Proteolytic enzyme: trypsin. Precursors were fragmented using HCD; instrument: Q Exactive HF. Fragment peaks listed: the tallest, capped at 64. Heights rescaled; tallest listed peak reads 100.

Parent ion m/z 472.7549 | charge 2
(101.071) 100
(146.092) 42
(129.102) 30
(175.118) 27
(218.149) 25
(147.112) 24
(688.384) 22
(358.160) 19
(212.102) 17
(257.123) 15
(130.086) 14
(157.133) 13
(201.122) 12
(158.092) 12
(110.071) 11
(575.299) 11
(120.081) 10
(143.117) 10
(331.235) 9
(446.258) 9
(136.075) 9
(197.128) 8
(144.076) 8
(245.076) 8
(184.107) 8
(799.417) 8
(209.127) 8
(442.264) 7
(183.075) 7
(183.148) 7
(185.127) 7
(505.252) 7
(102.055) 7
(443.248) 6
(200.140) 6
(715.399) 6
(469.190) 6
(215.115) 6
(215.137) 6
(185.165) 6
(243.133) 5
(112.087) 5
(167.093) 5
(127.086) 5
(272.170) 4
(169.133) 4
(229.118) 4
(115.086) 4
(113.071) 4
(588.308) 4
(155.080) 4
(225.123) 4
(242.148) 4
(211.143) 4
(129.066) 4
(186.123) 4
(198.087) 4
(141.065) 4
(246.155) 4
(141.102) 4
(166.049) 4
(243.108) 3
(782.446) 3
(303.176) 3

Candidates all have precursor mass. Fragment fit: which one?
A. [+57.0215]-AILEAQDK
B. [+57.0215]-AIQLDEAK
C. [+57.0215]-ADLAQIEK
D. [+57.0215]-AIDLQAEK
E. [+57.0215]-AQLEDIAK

(E)

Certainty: fairly high
Peaks accounted for: a1 101.071 | y1-H2O 129.102 | y2 218.149 | y1 147.112 | y6 688.384 | internal LED 358.160 | b2 257.123 | y1-NH3 130.086 | y2-NH3 201.122 | y5 575.299 | y3 331.235 | y4 446.258 | y7-NH3 799.417 | Imm-E 102.055 | y2-H2O 200.140 | b1 129.066